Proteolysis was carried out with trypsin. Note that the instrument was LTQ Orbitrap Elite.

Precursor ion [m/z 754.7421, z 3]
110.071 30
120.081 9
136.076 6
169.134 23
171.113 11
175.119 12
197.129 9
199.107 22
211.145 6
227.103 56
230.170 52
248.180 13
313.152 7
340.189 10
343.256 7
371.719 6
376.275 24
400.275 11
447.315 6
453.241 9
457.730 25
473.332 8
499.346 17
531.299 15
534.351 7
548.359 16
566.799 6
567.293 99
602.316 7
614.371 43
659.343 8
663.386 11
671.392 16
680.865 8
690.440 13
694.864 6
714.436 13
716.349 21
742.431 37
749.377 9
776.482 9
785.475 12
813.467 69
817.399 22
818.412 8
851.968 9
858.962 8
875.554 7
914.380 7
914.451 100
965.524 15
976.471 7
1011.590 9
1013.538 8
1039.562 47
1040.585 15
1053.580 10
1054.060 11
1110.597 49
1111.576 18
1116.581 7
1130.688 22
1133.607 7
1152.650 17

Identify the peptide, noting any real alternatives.
  [TMT6plex]-GIVN[Deamidated]GAAPELPVPTGGPMAGAR, 99%

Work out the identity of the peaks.
175.12 [y1] | 230.17 [tag ion] | 313.15 [int. PTGG] | 340.19 [int. PEL] | 400.28 [b2] | 457.73 [y10^2] | 499.35 [b3] | 614.37 [b4] | 659.34 [y21^3] | 671.39 [b5] | 714.44 [a6] | 716.35 [y8] | 742.43 [b6] | 785.48 [a7] | 813.47 [b7] | 817.40 [y9] | 914.45 [y10] | 1039.56 [b9] | 1152.65 [b10]